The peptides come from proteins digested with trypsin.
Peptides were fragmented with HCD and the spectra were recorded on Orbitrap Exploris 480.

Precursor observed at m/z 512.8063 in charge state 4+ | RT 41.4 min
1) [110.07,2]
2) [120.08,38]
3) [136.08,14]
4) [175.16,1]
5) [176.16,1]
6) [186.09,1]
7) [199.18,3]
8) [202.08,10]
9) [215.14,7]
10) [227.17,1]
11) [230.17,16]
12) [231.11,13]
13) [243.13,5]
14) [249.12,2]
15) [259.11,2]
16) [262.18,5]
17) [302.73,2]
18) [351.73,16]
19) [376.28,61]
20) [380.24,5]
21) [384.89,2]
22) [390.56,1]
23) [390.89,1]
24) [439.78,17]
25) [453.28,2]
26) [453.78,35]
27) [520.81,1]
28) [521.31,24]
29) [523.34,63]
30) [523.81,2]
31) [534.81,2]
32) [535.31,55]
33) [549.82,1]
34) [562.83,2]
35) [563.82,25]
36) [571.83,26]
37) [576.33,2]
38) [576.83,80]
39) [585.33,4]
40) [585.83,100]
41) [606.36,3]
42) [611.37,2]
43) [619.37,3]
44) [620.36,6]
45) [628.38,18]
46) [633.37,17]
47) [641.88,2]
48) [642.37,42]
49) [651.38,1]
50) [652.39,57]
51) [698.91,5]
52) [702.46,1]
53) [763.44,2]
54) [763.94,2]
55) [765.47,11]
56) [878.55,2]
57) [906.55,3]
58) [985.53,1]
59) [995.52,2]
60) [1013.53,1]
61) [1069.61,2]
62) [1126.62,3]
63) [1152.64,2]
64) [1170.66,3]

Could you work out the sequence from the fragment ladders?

The 4+ precursor at m/z 512.8063 corresponds to a neutral mass of 2047.196 Da.

y ions in order from the C-terminus, measured from water plus a proton (19.018):
y1 376.28: +357.26 = K(+229.16)
y2 523.34: +147.06 = F
y3 652.39: +129.05 = E
y4 765.47: +113.08 = L/I
y5 878.55: +113.08 = L/I
Delta (MH+ - last y): 1169.65 = a gap, not read here

In the b series, reading runs from the N-terminus and begins at a proton (1.007):
b2 702.46: +701.45 = possibly D + K(+229.16), after taking off the terminal +229.16
b4 906.55: +204.09 = possibly F + G
b5 1069.61: +163.06 = Y
b6 1170.66: +101.05 = T

Combined: (701.45 Da)(204.09 Da)YTLLEFK[TMT6plex]. These steps give only the mass of each gap. L stands for leucine or isoleucine, which have the same mass.

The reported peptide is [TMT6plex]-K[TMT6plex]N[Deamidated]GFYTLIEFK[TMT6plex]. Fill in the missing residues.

[TMT6plex]-K[TMT6plex]N[Deamidated] accounts for the 701.45 gap (calc. 701.448).
GF accounts for the 204.09 gap (calc. 204.090).
Total: 2047.196 Da calculated, 2047.196 Da from the precursor.

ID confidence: 99%
Peaks accounted for:
imm. F	120.08
imm. Y	136.08
LI-CO internal	199.18
TL internal	215.14
LI internal	227.17
intact tag	230.17
IE internal	243.13
y2++	262.18
b2++	351.73
y1	376.28
b3++	380.24
y5++	439.78
b4++	453.78
y2	523.34
b5++	535.31
y7-H2O++	562.83
y7++	571.83
b6-H2O++	576.83
b6++	585.83
b7-H2O++	633.37
b7++	642.37
y3	652.39
b8++	698.91
b2	702.46
b9++	763.44
b9++ isotope	763.94
y4	765.47
y5	878.55
b4	906.55
b5	1069.61
b6-H2O	1152.64
b6	1170.66